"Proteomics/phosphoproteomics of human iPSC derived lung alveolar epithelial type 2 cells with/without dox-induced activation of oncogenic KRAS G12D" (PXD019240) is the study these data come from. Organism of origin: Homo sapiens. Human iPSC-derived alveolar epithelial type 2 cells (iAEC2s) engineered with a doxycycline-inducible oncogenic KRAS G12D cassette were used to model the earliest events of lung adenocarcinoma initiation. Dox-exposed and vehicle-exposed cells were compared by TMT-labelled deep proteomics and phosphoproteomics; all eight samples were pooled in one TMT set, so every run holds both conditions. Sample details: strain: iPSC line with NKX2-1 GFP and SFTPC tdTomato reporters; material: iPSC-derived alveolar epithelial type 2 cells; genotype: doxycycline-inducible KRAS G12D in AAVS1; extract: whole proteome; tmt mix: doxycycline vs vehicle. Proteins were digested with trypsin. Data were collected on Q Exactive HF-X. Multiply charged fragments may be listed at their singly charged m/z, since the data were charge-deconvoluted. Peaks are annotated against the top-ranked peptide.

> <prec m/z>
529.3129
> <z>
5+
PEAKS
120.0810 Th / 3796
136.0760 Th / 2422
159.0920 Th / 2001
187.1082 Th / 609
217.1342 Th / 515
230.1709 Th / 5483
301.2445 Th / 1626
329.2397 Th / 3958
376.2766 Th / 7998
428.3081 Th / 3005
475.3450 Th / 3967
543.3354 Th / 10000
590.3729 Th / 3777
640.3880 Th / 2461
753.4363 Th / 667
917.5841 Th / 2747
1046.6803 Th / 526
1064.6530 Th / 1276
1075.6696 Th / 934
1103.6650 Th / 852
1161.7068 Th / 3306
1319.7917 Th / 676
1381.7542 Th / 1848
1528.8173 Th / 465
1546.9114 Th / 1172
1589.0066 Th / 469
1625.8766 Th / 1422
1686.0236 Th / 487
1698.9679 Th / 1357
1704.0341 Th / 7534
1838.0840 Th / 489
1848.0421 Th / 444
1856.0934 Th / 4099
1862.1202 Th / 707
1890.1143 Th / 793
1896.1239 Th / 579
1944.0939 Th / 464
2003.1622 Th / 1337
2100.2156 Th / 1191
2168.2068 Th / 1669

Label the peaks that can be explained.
{"F immonium": 120.0810, "Y immonium": 136.0760, "W immonium": 159.0920, "whole tag": 230.1709, "a1": 301.2445, "b1": 329.2397, "y1": 376.2766, "b2": 428.3081, "y2": 475.3450, "b3": 543.3354, "y3": 590.3729, "b4": 640.3880, "y4": 753.4363, "int(SK[+229.1629]K[+229.1629]D)": 917.5841, "int(PFSK[+229.1629]K[+229.1629])": 1046.6803, "int(PFSK[+229.1629]K[+229.1629]D)": 1161.7068, "b8": 1589.0066, "b9-18": 1686.0236, "b9": 1704.0341, "y9-18": 1838.0840, "y9": 1856.0934, "a10": 1862.1202, "b10": 1890.1143, "y10": 2003.1622, "y11": 2100.2156, "b12": 2168.2068}

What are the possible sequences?
[+229.1629]-VVDPFSK[+229.1629]K[+229.1629]DWYDVK[+229.1629]
Probability: 99%
Alternative assignments: none

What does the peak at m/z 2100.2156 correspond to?
The signal at m/z 2100.2156 corresponds to y11, namely the last 11 residues (PFSKKDWYDVK), charge 1+.

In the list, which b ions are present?
b1, b2, b3, b4, b8, b9, b10 and b12.

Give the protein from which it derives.
Small ribosomal subunit protein eS1 (RPS3A, P61247), residues 21 to 34.